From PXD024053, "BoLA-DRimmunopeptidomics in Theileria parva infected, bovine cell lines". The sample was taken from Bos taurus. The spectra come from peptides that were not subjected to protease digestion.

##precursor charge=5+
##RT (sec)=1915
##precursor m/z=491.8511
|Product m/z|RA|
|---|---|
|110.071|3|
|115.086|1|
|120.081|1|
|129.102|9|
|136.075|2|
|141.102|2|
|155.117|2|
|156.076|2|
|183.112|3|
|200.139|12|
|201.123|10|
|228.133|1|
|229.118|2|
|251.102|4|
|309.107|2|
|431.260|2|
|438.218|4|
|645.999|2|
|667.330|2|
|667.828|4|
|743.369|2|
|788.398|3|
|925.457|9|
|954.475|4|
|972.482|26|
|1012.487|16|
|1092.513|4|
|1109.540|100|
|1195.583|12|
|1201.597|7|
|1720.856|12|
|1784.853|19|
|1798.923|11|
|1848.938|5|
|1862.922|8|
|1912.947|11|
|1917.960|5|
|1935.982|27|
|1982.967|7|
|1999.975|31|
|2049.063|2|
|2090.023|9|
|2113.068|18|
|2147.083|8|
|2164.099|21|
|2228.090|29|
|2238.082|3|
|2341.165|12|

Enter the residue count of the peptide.
Number of residues: 21.

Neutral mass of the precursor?
Multiplying (m/z − 1.00728) by 5 gives a neutral mass of 2454.219 Da.

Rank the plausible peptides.
#1 NLDLSKFRM[Oxidation]PQPSSGRESPRH (confidence 99%)

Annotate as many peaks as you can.
y1 = 156.076, y8 = 925.457, y9 = 1012.487, y10 = 1109.540, y12++ = 667.828, y15 = 1784.853, y16 = 1912.947, y17 = 1999.975, y17+++ = 667.330, y18 = 2113.068, y19 = 2228.090, y19+++ = 743.369, y20 = 2341.165, b2 = 228.133, y10-NH3 = 1092.513, y15-CH4SO = 1720.856, y16-CH4SO = 1848.938, y17-CH4SO = 1935.982, y17-NH3 = 1982.967, y18-CH4SO = 2049.063, y19-CH4SO = 2164.099, b10-NH3 = 1201.597, a2 = 200.139, internal LS-H2O = 183.112, internal LS = 201.123, internal LD = 229.118, imm H = 110.071, imm F = 120.081

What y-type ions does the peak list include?
y1, y8, y9, y10, y12, y15, y16, y17, y18, y19 and y20.

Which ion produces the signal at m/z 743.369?
mz=743.369; ion=y19+++; description=the last 19 residues (DLSKFRMPQPSSGRESPRH), charge 3+